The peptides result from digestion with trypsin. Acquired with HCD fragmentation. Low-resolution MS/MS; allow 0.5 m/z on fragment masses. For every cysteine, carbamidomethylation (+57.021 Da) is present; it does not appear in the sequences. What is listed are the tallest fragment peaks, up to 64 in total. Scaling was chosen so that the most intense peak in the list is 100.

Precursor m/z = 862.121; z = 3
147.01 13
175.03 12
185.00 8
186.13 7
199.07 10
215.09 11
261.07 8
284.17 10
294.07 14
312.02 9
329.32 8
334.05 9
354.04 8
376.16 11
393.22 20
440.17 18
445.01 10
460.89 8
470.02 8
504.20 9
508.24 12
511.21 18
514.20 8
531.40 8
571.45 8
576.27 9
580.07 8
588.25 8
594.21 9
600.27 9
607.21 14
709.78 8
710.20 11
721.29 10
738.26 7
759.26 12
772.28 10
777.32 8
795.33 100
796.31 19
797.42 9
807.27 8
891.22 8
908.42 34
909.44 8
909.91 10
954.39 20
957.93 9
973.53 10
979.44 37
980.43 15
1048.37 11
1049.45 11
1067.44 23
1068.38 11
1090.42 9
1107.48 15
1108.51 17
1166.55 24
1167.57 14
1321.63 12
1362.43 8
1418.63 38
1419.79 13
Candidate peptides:
* FKVEESYALVPTLQALGMVDAFR	0.99
PTMs: none
Molecular formula: C119H186N28O34S
Theoretical neutral mass: 2583.3407 Da
Assigned peaks:
175.03,y1+ +R
393.22,y3+ +AF
508.24,y4+ +D
607.21,y5+ +V
738.26,y6+ +M
795.33,y7+ +G
908.42,y8+ +L
979.44,y9+ +A
1107.48,y10+ +Q
1321.63,y12+ +TL
1418.63,y13+ +P
710.20,y13++
759.26,y14++ +V
504.20,b4+
954.39,b8+
1067.44,b9+ +L
1166.55,b10+ +V
376.16,y3-NH3+
721.29,y6-NH3+
777.32,y7-H2O+
1090.42,y10-NH3+
796.31,y7+ iso1
909.44,y8+ iso1
980.43,y9+ iso1
1068.38,b9+ iso1
1167.57,b10+ iso1
1419.79,y13+ iso1